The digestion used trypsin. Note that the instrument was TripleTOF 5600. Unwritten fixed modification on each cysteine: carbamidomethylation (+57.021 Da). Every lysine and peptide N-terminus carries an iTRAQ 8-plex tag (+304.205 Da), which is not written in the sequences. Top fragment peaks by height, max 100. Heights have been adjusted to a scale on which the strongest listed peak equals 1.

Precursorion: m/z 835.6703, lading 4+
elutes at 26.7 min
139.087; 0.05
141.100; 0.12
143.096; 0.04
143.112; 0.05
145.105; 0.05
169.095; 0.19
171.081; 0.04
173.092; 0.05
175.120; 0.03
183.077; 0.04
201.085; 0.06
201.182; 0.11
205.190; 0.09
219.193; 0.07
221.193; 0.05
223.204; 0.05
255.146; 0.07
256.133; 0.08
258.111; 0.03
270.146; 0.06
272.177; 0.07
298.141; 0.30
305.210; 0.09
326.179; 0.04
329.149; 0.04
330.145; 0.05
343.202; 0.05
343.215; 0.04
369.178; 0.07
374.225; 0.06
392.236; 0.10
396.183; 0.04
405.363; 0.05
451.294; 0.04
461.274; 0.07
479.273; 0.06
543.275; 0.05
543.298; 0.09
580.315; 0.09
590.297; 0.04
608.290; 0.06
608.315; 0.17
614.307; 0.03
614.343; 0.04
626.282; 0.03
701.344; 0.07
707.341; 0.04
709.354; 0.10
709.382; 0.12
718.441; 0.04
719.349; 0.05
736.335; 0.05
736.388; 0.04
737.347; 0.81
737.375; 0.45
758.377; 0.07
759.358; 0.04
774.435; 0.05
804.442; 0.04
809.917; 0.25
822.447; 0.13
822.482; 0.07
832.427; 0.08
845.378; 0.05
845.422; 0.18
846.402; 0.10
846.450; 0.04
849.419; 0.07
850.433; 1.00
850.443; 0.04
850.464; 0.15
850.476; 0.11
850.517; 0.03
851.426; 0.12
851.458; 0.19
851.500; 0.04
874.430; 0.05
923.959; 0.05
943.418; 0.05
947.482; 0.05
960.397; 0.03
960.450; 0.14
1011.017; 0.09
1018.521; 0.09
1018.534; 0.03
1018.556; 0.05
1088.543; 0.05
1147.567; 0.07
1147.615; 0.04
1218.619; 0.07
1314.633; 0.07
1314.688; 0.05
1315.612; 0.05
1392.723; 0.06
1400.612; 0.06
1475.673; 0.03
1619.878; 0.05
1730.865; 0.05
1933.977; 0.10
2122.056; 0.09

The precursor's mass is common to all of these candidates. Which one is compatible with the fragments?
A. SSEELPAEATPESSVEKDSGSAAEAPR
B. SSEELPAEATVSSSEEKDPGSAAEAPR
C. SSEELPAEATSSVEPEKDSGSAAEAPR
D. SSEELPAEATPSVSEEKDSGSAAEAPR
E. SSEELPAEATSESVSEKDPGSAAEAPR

Answer: C, SSEELPAEATSSVEPEKDSGSAAEAPR.

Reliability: 0.99
Fragment assignments: 175.120 -> y1; 272.177 -> y2; 343.215 -> y3; 543.298 -> y5; 701.344 -> y7; 758.377 -> y8; 845.422 -> y9; 960.450 -> y10; 1392.723 -> y11; 809.917 -> y13^2+; 874.430 -> y14^2+; 923.959 -> y15^2+; 1933.977 -> y16; 1011.017 -> y17^2+; 2122.056 -> y18; 479.273 -> b2; 608.315 -> b3; 737.375 -> b4; 850.443 -> b5; 947.482 -> b6; 1018.534 -> b7; 1147.567 -> b8; 1218.619 -> b9; 255.146 -> y2-NH3; 326.179 -> y3-NH3; 943.418 -> y10-NH3; 1730.865 -> y14-NH3; 1088.543 -> y19-NH3^2+; 461.274 -> b2-H2O; 719.349 -> b4-H2O; 832.427 -> b5-H2O; 580.315 -> a3; 822.447 -> a5; 298.141 -> int. PAE; 369.178 -> int. PAEA; 305.210 -> whole tag